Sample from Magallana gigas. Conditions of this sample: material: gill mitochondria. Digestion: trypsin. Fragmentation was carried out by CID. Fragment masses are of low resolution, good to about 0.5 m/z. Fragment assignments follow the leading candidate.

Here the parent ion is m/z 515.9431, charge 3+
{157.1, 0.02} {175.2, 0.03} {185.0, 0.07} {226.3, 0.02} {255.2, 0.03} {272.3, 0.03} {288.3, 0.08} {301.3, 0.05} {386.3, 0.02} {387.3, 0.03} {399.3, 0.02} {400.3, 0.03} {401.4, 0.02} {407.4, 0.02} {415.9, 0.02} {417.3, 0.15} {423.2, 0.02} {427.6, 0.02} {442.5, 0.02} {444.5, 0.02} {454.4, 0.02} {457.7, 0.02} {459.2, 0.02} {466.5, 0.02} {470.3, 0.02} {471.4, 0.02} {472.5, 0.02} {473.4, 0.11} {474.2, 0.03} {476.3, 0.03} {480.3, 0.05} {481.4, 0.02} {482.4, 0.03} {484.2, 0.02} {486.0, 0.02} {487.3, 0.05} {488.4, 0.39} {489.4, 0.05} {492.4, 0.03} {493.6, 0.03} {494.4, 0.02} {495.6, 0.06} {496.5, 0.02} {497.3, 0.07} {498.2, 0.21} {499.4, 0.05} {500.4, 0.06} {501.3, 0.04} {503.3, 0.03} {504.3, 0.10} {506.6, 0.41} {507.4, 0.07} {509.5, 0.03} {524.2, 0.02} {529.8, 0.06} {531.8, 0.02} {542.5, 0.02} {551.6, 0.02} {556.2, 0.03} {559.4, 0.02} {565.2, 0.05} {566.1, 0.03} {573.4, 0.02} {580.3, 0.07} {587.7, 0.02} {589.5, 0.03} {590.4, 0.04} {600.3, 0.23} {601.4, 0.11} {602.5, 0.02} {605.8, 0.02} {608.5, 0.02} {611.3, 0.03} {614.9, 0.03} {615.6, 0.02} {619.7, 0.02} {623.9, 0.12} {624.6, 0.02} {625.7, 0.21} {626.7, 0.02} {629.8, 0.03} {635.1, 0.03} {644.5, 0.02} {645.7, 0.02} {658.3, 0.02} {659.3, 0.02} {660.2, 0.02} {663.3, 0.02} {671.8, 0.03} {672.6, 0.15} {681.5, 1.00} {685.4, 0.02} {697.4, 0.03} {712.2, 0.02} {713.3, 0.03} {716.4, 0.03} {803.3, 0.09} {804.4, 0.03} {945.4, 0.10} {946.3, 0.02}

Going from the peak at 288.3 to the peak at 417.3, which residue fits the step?
The spacing of 129.0 matches glutamate (E), whose residue mass is 129.0.

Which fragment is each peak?
y1 at 175.2; a3 at 272.3; y2 at 288.3; b4 at 387.3; y3 at 417.3; y8²⁺ at 466.5; b9²⁺ at 473.4; y4 at 488.4; y4 13C at 489.4; b5 at 500.4; y11²⁺ at 623.9; y12-H2O²⁺ at 672.6; y12²⁺ at 681.5; y6 at 716.4; y7 at 803.3; y7 13C at 804.4; b9 at 945.4; b9 13C at 946.3

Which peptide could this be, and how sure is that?
  ALDSLDKSDIAELR (confidence 0.99)

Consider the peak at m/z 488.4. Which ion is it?
Identity of m/z 488.4: y4 - the last 4 residues (AELR), charge 1+.

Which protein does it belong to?
Dynein heavy chain 6, axonemal (CGI_10020015, K1QKN4), residues 2742 to 2755; the same sequence is also encoded elsewhere (other genes: 3).

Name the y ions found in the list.
y1, y2, y3, y4, y6, y7, y8, y11 and y12.

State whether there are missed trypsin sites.
1 (after K7).